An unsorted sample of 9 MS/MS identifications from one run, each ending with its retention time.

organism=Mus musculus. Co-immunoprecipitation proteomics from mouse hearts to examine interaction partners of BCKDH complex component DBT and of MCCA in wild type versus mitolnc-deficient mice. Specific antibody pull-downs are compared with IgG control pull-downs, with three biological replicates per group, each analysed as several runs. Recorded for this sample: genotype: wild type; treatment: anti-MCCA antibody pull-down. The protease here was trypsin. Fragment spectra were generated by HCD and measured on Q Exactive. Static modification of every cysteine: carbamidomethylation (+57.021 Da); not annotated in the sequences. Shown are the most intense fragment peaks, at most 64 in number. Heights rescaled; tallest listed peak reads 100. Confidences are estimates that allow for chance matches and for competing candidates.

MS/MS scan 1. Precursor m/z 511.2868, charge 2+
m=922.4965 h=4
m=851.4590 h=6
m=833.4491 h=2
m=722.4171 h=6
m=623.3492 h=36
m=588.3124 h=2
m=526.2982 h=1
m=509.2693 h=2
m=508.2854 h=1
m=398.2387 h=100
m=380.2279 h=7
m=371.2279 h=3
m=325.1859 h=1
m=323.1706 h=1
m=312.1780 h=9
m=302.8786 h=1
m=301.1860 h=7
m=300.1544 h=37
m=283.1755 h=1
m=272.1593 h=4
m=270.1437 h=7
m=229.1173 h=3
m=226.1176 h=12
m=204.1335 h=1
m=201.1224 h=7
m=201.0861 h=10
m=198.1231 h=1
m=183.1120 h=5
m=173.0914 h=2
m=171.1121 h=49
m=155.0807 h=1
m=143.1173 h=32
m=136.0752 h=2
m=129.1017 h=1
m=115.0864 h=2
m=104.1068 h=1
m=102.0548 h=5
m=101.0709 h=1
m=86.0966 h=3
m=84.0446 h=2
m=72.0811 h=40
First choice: VAEVPQPPGK - very strong, 99%
Annotation: 204.1335 [y2], 301.1860 [y3], 398.2387 [y4], 526.2982 [y5], 623.3492 [y6], 312.1780 [y6++], 722.4171 [y7], 851.4590 [y8], 922.4965 [y9], 171.1121 [b2], 300.1544 [b3], 129.1017 [y1-H2O], 283.1755 [y3-H2O], 380.2279 [y4-H2O], 509.2693 [y5-NH3], 833.4491 [y8-H2O], 143.1173 [a2], 272.1593 [a3], 155.0807 [int. PG], 173.0914 [int. AE-CO], 198.1231 [int. PQ-CO], 201.0861 [int. AE], 201.1224 [int. EV-CO], 226.1176 [int. PQ], 229.1173 [int. EV], 323.1706 [int. PQP], 325.1859 [int. VPQ], 72.0811 [imm. V], 84.0446 [imm. E-H2O], 101.0709 [imm. Q], 102.0548 [imm. E]
Elution time: 11.2 minutes

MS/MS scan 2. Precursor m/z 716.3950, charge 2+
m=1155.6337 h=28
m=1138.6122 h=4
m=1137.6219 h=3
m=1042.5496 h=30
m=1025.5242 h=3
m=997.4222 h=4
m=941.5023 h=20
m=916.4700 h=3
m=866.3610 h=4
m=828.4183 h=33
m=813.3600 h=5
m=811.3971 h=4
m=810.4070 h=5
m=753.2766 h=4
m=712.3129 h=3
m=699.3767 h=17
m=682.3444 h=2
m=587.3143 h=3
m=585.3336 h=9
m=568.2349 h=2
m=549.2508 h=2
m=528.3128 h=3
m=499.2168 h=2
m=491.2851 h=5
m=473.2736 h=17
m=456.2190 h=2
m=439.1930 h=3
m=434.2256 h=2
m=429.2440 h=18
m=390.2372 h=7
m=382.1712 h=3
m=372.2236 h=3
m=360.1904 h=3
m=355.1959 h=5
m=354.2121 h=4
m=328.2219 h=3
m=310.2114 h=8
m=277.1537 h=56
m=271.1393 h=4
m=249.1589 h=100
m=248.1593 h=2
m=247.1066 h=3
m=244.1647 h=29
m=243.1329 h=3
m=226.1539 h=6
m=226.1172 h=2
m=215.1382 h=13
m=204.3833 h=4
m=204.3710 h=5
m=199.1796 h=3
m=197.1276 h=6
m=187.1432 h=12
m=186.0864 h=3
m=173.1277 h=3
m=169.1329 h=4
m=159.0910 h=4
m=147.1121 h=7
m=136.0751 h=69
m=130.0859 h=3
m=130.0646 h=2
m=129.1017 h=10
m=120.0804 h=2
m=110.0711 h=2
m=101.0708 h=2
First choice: YILTIENGVGQPK - very strong, 99%
Annotation: 147.1121 [y1], 244.1647 [y2], 372.2236 [y3], 429.2440 [y4], 528.3128 [y5], 585.3336 [y6], 699.3767 [y7], 828.4183 [y8], 941.5023 [y9], 1042.5496 [y10], 1155.6337 [y11], 277.1537 [b2], 390.2372 [b3], 491.2851 [b4], 129.1017 [y1-H2O], 130.0859 [y1-NH3], 226.1539 [y2-H2O], 354.2121 [y3-H2O], 355.1959 [y3-NH3], 682.3444 [y7-NH3], 810.4070 [y8-H2O], 811.3971 [y8-NH3], 1025.5242 [y10-NH3], 1137.6219 [y11-H2O], 1138.6122 [y11-NH3], 473.2736 [b4-H2O], 249.1589 [a2], 186.0864 [int. GQ], 187.1432 [int. LT-CO], 197.1276 [int. LT-H2O], 215.1382 [int. LT], 226.1172 [int. QP], 243.1329 [int. IE], 271.1393 [int. NGV], 310.2114 [int. ILT-H2O], 328.2219 [int. ILT], 101.0708 [imm. Q], 136.0751 [imm. Y]
Elution time: 22.6 minutes

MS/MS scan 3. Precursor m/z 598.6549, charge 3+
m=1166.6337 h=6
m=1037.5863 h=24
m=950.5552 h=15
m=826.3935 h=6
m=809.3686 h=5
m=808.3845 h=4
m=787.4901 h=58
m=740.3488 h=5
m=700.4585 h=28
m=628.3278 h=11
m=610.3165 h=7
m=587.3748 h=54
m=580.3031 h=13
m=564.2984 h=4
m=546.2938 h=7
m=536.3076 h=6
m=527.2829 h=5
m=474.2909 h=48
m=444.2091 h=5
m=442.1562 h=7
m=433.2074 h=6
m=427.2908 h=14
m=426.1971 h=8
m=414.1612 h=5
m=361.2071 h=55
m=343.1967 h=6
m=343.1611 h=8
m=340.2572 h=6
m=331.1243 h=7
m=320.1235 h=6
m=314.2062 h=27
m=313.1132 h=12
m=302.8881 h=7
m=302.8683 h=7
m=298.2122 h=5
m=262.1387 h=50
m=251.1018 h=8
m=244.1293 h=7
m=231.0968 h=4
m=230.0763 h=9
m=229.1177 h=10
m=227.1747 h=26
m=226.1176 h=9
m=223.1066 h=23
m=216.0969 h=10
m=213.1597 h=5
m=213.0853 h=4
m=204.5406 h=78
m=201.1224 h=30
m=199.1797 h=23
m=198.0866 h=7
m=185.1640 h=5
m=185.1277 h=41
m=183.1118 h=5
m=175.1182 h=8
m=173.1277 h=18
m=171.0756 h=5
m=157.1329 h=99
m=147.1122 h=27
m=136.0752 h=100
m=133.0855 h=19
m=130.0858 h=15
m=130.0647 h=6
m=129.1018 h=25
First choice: AIIDNTESYSLLIVDK - very strong, 99%
Annotation: 147.1122 [y1], 262.1387 [y2], 361.2071 [y3], 474.2909 [y4], 587.3748 [y5], 700.4585 [y6], 787.4901 [y7], 950.5552 [y8], 1037.5863 [y9], 1166.6337 [y10], 185.1277 [b2], 298.2122 [b3], 527.2829 [b5], 628.3278 [b6], 129.1018 [y1-H2O], 130.0858 [y1-NH3], 244.1293 [y2-H2O], 343.1967 [y3-H2O], 610.3165 [b6-H2O], 740.3488 [b7-NH3], 826.3935 [b8-H2O], 157.1329 [a2], 173.1277 [int. SL-CO], 183.1118 [int. SL-H2O], 185.1640 [int. IV-CO], 198.0866 [int. NT-H2O], 199.1797 [int. II-CO], 201.1224 [int. SL], 213.0853 [int. TE-H2O], 213.1597 [int. IV], 216.0969 [int. NT], 223.1066 [int. SY-CO], 227.1747 [int. II], 229.1177 [int. ID], 230.0763 [int. DN], 231.0968 [int. TE], 251.1018 [int. SY], 313.1132 [int. DNT-H2O], 314.2062 [int. SLL], 331.1243 [int. DNT], 340.2572 [int. LLI], 343.1611 [int. IDN], 427.2908 [int. SLLI], 444.2091 [int. IDNT], 136.0752 [imm. Y]
Elution time: 29.9 minutes

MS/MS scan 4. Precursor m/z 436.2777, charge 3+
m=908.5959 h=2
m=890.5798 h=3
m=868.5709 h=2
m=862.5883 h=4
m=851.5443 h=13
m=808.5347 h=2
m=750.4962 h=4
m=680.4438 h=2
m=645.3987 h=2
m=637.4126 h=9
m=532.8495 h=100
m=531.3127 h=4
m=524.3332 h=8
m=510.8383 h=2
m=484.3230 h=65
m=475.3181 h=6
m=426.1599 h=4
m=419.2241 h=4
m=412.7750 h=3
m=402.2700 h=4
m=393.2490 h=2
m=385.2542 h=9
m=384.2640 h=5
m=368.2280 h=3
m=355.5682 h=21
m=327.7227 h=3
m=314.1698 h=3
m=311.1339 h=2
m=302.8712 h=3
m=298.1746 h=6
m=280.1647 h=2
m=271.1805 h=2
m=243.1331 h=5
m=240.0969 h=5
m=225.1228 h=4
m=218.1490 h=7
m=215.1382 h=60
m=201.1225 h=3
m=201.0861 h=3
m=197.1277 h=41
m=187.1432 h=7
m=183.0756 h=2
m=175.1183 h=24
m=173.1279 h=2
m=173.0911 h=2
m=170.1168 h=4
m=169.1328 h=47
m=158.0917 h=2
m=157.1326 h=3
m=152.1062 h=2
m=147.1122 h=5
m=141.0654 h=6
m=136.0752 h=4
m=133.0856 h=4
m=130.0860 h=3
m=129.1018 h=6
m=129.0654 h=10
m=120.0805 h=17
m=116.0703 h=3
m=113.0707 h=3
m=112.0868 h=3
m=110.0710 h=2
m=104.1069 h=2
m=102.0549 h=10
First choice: ELPVTLLRPLR - very strong, 99%
Annotation: 175.1183 [y1], 385.2542 [y3], 271.1805 [y4++], 327.7227 [y5++], 384.2640 [y6++], 868.5709 [y7], 484.3230 [y8++], 532.8495 [y9++], 355.5682 [y9+++], 243.1331 [b2], 158.0917 [y1-NH3], 368.2280 [y3-NH3], 524.3332 [y4-NH3], 637.4126 [y5-NH3], 750.4962 [y6-NH3], 851.5443 [y7-NH3], 475.3181 [y8-H2O++], 225.1228 [b2-H2O], 102.0549 [a1], 215.1382 [a2], 169.1328 [int. PV-CO], 173.1279 [int. VT-CO], 197.1277 [int. PV], 201.1225 [int. VT], 280.1647 [int. PVT-H2O], 298.1746 [int. PVT], 680.4438 [int. PVTLLR], 112.0868 [imm. R-NH3]
Elution time: 25.8 minutes

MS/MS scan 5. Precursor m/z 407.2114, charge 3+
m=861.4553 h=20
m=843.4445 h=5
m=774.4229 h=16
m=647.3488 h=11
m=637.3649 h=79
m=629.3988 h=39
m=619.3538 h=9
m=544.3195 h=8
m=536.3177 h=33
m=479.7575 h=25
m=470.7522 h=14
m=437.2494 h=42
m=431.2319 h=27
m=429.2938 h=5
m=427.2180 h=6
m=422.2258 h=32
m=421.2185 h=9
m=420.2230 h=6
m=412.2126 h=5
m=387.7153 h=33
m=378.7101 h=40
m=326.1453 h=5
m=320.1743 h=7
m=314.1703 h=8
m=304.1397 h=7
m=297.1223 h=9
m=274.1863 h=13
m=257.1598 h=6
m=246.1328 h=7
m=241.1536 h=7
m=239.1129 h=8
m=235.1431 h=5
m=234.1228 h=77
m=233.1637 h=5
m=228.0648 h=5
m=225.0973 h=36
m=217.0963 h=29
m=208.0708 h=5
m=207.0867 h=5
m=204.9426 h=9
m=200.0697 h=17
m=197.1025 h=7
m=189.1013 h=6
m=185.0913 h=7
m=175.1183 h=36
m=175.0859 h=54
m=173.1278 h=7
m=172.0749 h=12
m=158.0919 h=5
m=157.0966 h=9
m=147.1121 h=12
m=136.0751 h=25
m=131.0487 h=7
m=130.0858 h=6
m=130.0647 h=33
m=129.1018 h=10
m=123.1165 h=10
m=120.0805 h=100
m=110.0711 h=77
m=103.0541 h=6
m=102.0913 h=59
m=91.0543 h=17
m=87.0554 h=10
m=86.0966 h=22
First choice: NFPSHTVYVR - very strong, 99%
Annotation: 175.1183 [y1], 274.1863 [y2], 437.2494 [y3], 536.3177 [y4], 637.3649 [y5], 774.4229 [y6], 387.7153 [y6++], 861.4553 [y7], 431.2319 [y7++], 479.7575 [y8++], 320.1743 [y8+++], 158.0919 [y1-NH3], 257.1598 [y2-NH3], 420.2230 [y3-NH3], 619.3538 [y5-H2O], 378.7101 [y6-H2O++], 843.4445 [y7-H2O], 422.2258 [y7-H2O++], 470.7522 [y8-H2O++], 87.0554 [a1], 234.1228 [a2], 157.0966 [int. PS-CO], 185.0913 [int. PS], 197.1025 [int. SH-CO], 207.0867 [int. SH-H2O], 225.0973 [int. SH], 239.1129 [int. HT], 326.1453 [int. SHT], 110.0711 [imm. H], 120.0805 [imm. F], 136.0751 [imm. Y]
Elution time: 12.9 minutes

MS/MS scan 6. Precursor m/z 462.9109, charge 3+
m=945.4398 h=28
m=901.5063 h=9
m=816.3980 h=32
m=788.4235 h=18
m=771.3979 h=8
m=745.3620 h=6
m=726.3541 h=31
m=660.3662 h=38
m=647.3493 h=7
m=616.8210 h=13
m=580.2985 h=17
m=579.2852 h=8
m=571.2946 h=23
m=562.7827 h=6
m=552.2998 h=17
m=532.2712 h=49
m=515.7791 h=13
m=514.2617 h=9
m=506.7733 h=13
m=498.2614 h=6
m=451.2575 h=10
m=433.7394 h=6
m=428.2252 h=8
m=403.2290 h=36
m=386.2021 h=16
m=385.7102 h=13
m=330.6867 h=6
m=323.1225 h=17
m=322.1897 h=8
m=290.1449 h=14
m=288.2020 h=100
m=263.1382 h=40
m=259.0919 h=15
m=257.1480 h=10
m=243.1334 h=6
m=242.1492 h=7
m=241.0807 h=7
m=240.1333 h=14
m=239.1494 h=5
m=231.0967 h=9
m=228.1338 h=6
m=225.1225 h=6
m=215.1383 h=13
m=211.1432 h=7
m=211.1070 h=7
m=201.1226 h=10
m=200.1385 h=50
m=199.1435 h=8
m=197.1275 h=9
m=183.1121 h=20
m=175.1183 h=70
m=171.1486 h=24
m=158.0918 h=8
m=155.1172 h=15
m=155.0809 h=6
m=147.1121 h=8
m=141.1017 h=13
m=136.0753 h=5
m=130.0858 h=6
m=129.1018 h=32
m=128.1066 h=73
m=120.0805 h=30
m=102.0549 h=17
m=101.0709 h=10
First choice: NLEELQKEIDR - very strong, 99%
Annotation: 175.1183 [y1], 290.1449 [y2], 403.2290 [y3], 532.2712 [y4], 660.3662 [y5], 330.6867 [y5++], 788.4235 [y6], 901.5063 [y7], 451.2575 [y7++], 515.7791 [y8++], 580.2985 [y9++], 228.1338 [b2], 158.0918 [y1-NH3], 386.2021 [y3-NH3], 514.2617 [y4-H2O], 771.3979 [y6-NH3], 385.7102 [y6-H2O++], 506.7733 [y8-H2O++], 571.2946 [y9-H2O++], 211.1070 [b2-NH3], 200.1385 [a2], 101.0709 [imm. Q], 102.0549 [imm. E]
Elution time: 20.3 minutes

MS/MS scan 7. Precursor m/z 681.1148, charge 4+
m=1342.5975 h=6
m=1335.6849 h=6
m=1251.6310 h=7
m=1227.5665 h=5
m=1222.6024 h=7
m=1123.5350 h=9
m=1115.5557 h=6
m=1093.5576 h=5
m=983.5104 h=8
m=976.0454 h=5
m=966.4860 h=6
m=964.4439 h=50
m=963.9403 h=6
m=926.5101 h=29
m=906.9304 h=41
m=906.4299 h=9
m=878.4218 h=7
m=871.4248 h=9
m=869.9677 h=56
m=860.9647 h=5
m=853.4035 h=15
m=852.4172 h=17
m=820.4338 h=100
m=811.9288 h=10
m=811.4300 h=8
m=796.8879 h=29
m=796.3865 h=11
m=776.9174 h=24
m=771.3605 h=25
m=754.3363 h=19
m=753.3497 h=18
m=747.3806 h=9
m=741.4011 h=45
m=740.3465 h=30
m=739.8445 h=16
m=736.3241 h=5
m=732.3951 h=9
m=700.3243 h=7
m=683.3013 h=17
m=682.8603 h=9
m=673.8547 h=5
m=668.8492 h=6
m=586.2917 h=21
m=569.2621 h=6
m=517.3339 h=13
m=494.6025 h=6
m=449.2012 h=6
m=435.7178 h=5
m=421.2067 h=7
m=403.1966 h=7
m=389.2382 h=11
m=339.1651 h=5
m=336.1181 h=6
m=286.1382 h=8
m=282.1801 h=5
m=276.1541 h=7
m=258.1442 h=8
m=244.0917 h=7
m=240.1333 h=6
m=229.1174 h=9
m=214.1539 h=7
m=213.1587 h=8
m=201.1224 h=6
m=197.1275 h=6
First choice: QLNETGGAVLVSAPIRPEEQDKLEK - very strong, 99%
Annotation: 276.1541 [y2], 389.2382 [y3], 517.3339 [y4], 1115.5557 [y9], 741.4011 [y12++], 494.6025 [y12+++], 776.9174 [y13++], 820.4338 [y14++], 869.9677 [y15++], 926.5101 [y16++], 976.0454 [y17++], 700.3243 [b7], 771.3605 [b8], 983.5104 [b10], 258.1442 [y2-H2O], 732.3951 [y12-H2O++], 811.4300 [y14-H2O++], 811.9288 [y14-NH3++], 860.9647 [y15-H2O++], 339.1651 [b3-NH3], 683.3013 [b7-NH3], 753.3497 [b8-H2O], 754.3363 [b8-NH3], 852.4172 [b9-H2O], 853.4035 [b9-NH3], 966.4860 [b10-NH3], 214.1539 [a2], 213.1587 [int. VL], 244.0917 [int. NE], 282.1801 [int. API]
Elution time: 20.1 minutes

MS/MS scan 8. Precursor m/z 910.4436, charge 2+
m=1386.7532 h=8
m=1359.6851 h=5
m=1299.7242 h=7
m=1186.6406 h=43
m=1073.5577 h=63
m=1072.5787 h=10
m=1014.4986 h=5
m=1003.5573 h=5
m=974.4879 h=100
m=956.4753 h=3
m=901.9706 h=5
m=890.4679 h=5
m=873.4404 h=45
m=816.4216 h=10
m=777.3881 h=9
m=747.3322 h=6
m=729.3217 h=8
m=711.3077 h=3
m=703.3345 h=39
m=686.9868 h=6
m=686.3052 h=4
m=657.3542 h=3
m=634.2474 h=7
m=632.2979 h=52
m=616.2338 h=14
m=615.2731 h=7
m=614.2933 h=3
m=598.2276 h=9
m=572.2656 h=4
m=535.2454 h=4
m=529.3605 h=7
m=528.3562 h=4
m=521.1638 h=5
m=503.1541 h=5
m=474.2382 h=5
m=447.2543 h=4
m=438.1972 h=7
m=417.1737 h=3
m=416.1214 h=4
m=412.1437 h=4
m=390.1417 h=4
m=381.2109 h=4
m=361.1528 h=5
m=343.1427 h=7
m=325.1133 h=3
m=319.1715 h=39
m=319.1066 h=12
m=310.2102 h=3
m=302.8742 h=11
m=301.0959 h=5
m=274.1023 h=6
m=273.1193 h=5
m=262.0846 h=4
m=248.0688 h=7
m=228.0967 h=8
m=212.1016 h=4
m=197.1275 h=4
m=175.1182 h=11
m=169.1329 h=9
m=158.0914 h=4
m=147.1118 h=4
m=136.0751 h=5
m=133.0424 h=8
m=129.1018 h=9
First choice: DGTCSLLVTGLAPTDSGR - very strong, 99%
Annotation: 175.1182 [y1], 319.1715 [y3], 535.2454 [y5], 632.2979 [y6], 703.3345 [y7], 816.4216 [y8], 873.4404 [y9], 974.4879 [y10], 1073.5577 [y11], 1186.6406 [y12], 1299.7242 [y13], 1386.7532 [y14], 274.1023 [b3], 521.1638 [b5], 634.2474 [b6], 747.3322 [b7], 158.0914 [y1-NH3], 417.1737 [y4-NH3], 614.2933 [y6-H2O], 615.2731 [y6-NH3], 686.3052 [y7-NH3], 956.4753 [y10-H2O], 416.1214 [b4-H2O], 503.1541 [b5-H2O], 616.2338 [b6-H2O], 729.3217 [b7-H2O], 248.0688 [int. CS], 262.0846 [int. TC], 301.0959 [int. GTC-H2O], 319.1066 [int. GTC], 343.1427 [int. CSL-H2O], 361.1528 [int. CSL], 474.2382 [int. CSLL], 133.0424 [imm. C(cam)]
Elution time: 25.9 minutes

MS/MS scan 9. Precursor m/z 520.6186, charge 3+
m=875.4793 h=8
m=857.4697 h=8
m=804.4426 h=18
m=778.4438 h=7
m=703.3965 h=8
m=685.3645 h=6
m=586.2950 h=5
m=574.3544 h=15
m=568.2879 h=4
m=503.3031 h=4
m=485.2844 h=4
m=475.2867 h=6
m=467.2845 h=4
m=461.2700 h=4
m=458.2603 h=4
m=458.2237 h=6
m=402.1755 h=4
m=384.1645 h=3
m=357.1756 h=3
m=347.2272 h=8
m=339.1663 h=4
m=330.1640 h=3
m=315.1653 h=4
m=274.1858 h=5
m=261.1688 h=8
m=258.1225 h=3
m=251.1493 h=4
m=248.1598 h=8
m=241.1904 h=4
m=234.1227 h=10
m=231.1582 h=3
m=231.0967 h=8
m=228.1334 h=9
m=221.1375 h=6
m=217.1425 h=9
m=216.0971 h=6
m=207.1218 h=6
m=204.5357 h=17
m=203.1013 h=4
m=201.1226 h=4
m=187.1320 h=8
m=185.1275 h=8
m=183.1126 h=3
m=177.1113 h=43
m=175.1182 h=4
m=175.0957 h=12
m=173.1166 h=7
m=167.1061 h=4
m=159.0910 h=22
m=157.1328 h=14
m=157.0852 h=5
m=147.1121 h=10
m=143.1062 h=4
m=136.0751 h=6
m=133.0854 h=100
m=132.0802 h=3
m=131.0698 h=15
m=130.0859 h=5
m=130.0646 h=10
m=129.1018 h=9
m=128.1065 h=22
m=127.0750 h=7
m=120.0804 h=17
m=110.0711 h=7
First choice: LAWTNVATEVQVTK - very strong, 99%
Annotation: 147.1121 [y1], 248.1598 [y2], 347.2272 [y3], 475.2867 [y4], 574.3544 [y5], 703.3965 [y6], 804.4426 [y7], 875.4793 [y8], 185.1275 [b2], 586.2950 [b5], 685.3645 [b6], 129.1018 [y1-H2O], 130.0859 [y1-NH3], 458.2603 [y4-NH3], 857.4697 [y8-H2O], 568.2879 [b5-H2O], 157.1328 [a2], 315.1653 [int. TNV], 330.1640 [int. TEV], 339.1663 [int. EVQ-H2O], 357.1756 [int. EVQ], 384.1645 [int. WTN-H2O], 402.1755 [int. WTN], 458.2237 [int. TEVQ], 159.0910 [imm. W]
Elution time: 25.7 minutes